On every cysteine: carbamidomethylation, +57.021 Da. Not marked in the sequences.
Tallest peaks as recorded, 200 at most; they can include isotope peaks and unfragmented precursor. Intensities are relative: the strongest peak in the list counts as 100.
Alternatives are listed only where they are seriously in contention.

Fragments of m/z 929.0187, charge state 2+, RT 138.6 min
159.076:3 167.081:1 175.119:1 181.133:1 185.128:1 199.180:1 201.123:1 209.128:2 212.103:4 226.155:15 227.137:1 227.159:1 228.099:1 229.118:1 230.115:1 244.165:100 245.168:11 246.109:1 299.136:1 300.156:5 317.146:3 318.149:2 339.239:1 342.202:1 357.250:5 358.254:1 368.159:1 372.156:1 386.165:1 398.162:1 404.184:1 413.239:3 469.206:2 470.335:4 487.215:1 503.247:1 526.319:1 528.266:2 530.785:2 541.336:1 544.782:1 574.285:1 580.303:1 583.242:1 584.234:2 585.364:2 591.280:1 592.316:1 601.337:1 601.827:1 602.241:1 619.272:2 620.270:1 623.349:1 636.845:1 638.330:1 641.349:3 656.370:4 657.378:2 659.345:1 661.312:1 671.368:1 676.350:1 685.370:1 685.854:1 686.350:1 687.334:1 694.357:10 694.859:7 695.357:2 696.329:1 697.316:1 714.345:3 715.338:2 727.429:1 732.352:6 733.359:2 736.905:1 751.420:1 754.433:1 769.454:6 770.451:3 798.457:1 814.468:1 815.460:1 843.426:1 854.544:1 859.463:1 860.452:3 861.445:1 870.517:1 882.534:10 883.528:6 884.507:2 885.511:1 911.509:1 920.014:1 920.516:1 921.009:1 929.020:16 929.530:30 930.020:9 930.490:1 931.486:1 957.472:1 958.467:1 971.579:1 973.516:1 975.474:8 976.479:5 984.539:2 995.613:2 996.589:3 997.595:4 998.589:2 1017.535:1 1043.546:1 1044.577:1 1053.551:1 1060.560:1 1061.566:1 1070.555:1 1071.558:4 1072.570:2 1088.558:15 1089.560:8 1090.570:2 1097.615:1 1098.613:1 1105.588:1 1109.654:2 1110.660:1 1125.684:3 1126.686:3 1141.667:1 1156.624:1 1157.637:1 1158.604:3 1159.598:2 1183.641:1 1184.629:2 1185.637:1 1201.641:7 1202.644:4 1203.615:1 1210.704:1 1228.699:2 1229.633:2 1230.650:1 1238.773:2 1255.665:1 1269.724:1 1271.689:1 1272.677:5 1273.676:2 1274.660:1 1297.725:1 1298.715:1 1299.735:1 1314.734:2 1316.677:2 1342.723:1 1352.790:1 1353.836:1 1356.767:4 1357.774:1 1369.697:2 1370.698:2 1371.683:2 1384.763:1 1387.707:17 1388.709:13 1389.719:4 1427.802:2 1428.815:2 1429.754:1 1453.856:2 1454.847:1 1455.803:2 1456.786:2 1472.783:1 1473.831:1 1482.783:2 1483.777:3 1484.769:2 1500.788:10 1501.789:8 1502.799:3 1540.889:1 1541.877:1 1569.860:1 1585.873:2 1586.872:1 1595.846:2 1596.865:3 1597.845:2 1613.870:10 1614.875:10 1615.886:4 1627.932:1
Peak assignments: {"244.165": "y2 +PK", "357.250": "y3 +I", "470.335": "y4 +L", "585.364": "y5 +D", "997.595": "y9", "1125.684": "y10 +K", "1238.773": "y11 +L", "1453.856": "y13 +TN", "727.429": "y13 2+", "1540.889": "y14 +S", "1627.932": "y15 +S", "814.468": "y15 2+", "159.076": "b2 +AS", "230.115": "b3 +A", "317.146": "b4 +S", "619.272": "b7 +STN", "732.352": "b8 +L", "860.452": "b9 +K", "975.474": "b10 +D", "1088.558": "b11 +I", "544.782": "b11 2+", "1201.641": "b12 +L", "1272.677": "b13 +A", "636.845": "b13 2+", "1387.707": "b14 +D", "694.357": "b14 2+", "1500.788": "b15 +L", "1613.870": "b16 +I", "226.155": "y2-H2O", "227.137": "y2-NH3", "339.239": "y3-H2O", "884.507": "y17-H2O 2+", "212.103": "b3-H2O", "299.136": "b4-H2O", "386.165": "b5-H2O", "487.215": "b6-H2O", "602.241": "b7-NH3", "714.345": "b8-H2O", "843.426": "b9-NH3", "957.472": "b10-H2O", "1070.555": "b11-H2O", "1183.641": "b12-H2O", "1184.629": "b12-NH3", "592.316": "b12-H2O 2+", "1255.665": "b13-NH3", "1369.697": "b14-H2O", "1482.783": "b15-H2O", "1483.777": "b15-NH3", "1595.846": "b16-H2O", "1596.865": "b16-NH3", "1060.560": "a11", "1585.873": "a16", "920.014": "prec-H2O 2+", "920.516": "prec-NH3 2+", "929.020": "prec 2+", "185.128": "internal LA", "201.123": "internal DI-CO", "228.099": "internal SAS-H2O", "229.118": "internal DI", "246.109": "internal SAS", "300.156": "internal LAD", "342.202": "internal DIL", "413.239": "internal DILA", "227.159": "y2-H2O isotope", "245.168": "y2 isotope", "358.254": "y3 isotope", "620.270": "b7 isotope", "694.859": "b14 2+ isotope", "695.357": "b14 2+ 2nd isotope", "733.359": "b8 isotope", "929.530": "prec 2+ isotope", "976.479": "b10 isotope", "1061.566": "a11 isotope", "1089.560": "b11 isotope", "1090.570": "b11 2nd isotope", "1126.686": "y10 isotope", "1185.637": "b12-NH3 isotope", "1202.644": "b12 isotope", "1273.676": "b13 isotope", "1370.698": "b14-H2O isotope", "1388.709": "b14 isotope", "1389.719": "b14 2nd isotope", "1484.769": "b15-NH3 isotope", "1501.789": "b15 isotope", "1502.799": "b15 2nd isotope", "1586.872": "a16 isotope", "1614.875": "b16 isotope", "1615.886": "b16 2nd isotope"}
Ranking:
  ASASSTNLKDILADLIPK	99%
Mass error: -1.4 ppm; Source protein: Citrate synthase, mitochondrial (CS, O75390); Species: Homo sapiens; Observed mass: 1856.023 Da; Peptide ends: one end was not made by the enzyme; Stretches of unproven order: A1-S2, T6-N7, P17-K18

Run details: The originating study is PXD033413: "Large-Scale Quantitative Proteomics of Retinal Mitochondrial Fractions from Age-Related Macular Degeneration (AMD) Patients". The sample is from Homo sapiens. Conditions of this sample: material: retinal pigment epithelium, organelle-enriched fraction; clinical group: early AMD (Minnesota Grading System stage 2). Enzyme used for proteolysis: trypsin. The peptides were measured on Orbitrap Fusion Lumos.